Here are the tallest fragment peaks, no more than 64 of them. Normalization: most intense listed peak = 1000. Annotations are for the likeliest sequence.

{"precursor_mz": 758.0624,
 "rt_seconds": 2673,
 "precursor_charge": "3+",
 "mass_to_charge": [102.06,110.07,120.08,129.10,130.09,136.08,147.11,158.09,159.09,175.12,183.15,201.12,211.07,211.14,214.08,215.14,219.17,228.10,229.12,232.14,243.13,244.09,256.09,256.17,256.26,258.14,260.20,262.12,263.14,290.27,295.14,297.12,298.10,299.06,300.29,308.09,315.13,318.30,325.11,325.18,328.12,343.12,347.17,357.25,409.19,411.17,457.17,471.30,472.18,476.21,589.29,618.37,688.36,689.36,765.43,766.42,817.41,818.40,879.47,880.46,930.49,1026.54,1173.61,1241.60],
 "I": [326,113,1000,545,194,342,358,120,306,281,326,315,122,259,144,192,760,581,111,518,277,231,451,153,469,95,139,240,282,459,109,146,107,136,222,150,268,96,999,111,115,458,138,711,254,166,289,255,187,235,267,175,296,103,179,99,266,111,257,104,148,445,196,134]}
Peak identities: 147.11 is y1, 260.20 is y2, 357.25 is y3, 471.30 is y4, 618.37 is y5, 765.43 is y6, 879.47 is y7, 1026.54 is y8, 1173.61 is y9, 215.14 is b2, 129.10 is y1-H2O, 130.09 is y1-NH3, 409.19 is internal FFN, 102.06 is imm E, 120.08 is imm F
Sequence: TITKQVPNESFFNFFNPLK as its M+1 isotope (35%) / TITKQVPN[Deamidated]ESFFNFFNPLK (30%) / TITKQ[Deamidated]VPNESFFNFFNPLK (25%)
Source protein: Nucleosome assembly protein 1-like 4 (NAP1L4, Q99733)
Location: 279-297

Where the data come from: The analysed material came from Homo sapiens. Tandem mass spectra were obtained by HCD.